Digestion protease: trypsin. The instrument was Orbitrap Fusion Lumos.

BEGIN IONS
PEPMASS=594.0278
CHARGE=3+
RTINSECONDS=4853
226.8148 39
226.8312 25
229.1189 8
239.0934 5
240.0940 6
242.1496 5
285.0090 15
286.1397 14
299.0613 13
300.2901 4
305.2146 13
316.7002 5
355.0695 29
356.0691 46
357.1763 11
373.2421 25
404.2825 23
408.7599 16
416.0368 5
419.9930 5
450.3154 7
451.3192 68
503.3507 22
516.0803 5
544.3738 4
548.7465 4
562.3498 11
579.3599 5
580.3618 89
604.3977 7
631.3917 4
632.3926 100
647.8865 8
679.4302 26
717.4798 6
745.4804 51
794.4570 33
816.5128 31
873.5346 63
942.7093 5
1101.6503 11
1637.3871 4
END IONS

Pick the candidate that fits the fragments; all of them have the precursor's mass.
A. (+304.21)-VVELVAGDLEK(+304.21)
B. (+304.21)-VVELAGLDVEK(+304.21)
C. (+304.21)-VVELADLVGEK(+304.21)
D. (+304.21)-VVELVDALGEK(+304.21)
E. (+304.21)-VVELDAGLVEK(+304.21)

Select B ((+304.21)-VVELAGLDVEK(+304.21)).

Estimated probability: 99%
Fragment assignments:
m/z 632.3926: b3
m/z 580.3618: y2
m/z 451.3192: y1
m/z 873.5346: b6
m/z 745.4804: b4
m/z 794.4570: y4
m/z 816.5128: b5
m/z 679.4302: y3
m/z 404.2825: b1
m/z 503.3507: b2
m/z 286.1397: int GLD
m/z 305.2146: tag ion
m/z 1101.6503: b8
m/z 562.3498: y2-H2O
m/z 357.1763: int AGLD
m/z 229.1189: int VE
m/z 604.3977: a3
m/z 717.4798: a4
m/z 242.1496: int LAG